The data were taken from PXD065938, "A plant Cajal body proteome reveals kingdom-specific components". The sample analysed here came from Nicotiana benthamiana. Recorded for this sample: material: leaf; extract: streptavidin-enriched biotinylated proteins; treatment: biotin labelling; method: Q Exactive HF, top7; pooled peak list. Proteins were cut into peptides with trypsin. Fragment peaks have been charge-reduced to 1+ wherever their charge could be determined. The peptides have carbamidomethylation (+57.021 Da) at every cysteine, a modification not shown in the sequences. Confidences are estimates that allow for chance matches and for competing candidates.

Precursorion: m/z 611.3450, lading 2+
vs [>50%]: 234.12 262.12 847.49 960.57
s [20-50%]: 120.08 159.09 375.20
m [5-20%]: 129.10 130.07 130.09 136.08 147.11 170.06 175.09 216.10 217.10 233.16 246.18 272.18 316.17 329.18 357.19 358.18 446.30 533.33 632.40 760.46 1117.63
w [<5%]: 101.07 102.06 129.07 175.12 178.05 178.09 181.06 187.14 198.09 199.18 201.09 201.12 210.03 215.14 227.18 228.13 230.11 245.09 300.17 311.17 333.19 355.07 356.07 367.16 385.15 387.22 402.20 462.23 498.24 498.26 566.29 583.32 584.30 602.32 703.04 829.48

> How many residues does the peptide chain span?
It contains 11 residues.

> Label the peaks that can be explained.
234.12 = a2; 847.49 = y8; 262.12 = b2; 960.57 = y9; 375.20 = b3; 120.08 = Imm-F; 533.33 = y5; 147.11 = y1; 632.40 = y6; 129.10 = y1-18; 760.46 = y7; 130.09 = y1-17; 216.10 = internal SQ; 329.18 = internal ISQ; 357.19 = b3-18; 246.18 = y2; 358.18 = b3-17; 446.30 = y4; 201.12 = internal IS; 101.07 = Imm-Q; 829.48 = y8-18; 245.09 = b2-17; 387.22 = internal VSSL; 311.17 = internal ISQ-18; 228.13 = internal QV; 462.23 = b4; 198.09 = internal SQ-18; 402.20 = internal SQVS

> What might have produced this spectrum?
NFISQVSSLVK, 0.99

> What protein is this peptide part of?
Biotin carboxyl carrier protein of acetyl-CoA carboxylase (LOC104211915, A0A1U7UYW6, Nicotiana sylvestris), residues 116 to 126; the same sequence is also encoded elsewhere (other genes: 2).